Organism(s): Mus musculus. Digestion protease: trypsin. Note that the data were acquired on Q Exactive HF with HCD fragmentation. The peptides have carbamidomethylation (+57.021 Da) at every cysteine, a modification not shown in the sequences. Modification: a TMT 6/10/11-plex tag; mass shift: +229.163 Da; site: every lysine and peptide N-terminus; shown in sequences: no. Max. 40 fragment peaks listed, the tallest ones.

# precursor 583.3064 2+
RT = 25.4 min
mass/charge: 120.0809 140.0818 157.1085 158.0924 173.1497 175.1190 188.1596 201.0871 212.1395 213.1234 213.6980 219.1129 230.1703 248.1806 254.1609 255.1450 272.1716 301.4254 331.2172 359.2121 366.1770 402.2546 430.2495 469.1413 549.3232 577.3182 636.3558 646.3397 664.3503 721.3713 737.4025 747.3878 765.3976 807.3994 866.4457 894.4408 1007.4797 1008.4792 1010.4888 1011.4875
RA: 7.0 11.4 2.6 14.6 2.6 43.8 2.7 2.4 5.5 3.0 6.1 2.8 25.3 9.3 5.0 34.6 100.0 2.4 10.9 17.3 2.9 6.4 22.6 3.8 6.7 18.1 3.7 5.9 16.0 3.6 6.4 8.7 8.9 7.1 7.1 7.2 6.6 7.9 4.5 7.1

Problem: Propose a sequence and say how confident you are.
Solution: {"EAFSTEPR": 0.99}

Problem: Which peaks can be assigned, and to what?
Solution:
y1	175.1190
y2	272.1716
y7	807.3994
b1	359.2121
b2	430.2495
b3	577.3182
b4	664.3503
b5	765.3976
b6	894.4408
y1-H2O	157.1085
y1-NH3	158.0924
y2-H2O	254.1609
y2-NH3	255.1450
b4-H2O	646.3397
b5-H2O	747.3878
a1	331.2172
a2	402.2546
a3	549.3232
a4	636.3558
a5	737.4025
a6	866.4457
AF internal	219.1129
imm. F	120.0809
whole tag	230.1703